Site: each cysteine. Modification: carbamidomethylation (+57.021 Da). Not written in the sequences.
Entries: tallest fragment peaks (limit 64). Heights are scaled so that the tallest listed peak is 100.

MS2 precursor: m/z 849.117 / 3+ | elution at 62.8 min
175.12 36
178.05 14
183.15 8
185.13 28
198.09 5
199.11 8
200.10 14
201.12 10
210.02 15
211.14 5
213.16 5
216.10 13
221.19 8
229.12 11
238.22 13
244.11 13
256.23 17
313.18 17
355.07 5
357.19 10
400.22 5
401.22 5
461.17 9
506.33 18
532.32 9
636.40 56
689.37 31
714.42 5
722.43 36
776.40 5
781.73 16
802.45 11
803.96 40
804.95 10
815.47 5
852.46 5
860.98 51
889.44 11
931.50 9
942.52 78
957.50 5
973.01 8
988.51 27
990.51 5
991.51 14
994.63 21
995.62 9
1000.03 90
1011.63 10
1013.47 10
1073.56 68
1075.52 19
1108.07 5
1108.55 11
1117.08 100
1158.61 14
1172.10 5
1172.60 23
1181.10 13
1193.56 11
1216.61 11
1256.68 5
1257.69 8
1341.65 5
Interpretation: LAQSFDYNYGDFIPLLRPFLR - 90%
Mods: none; Theoretical neutral mass: 2544.3165 Da; Explained intensity: 66%; Bonds covered: 13 of 20
Annotated peaks:
175.12	y1 +R
532.32	y4 +PFL
1011.63	y8
506.33	y8++
636.40	y10++ +FI
722.43	y12++ +GD
803.96	y13++ +Y
860.98	y14++ +N
942.52	y15++ +Y
1000.03	y16++ +D
1073.56	y17++ +F
1117.08	y18++ +S
1181.10	y19++ +Q
1216.61	y20++ +A
185.13	b2 +LA
313.18	b3 +Q
400.22	b4 +S
852.46	y14-NH3++
991.51	y16-NH3++
1108.07	y18-H2O++
1108.55	y18-NH3++
1172.10	y19-H2O++
1172.60	y19-NH3++
183.15	IP-CO internal
198.09	QS-H2O internal
200.10	AQ internal
211.14	IP internal
216.10	QS internal

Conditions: The protease used was trypsin. Recorded on Q Exactive HF.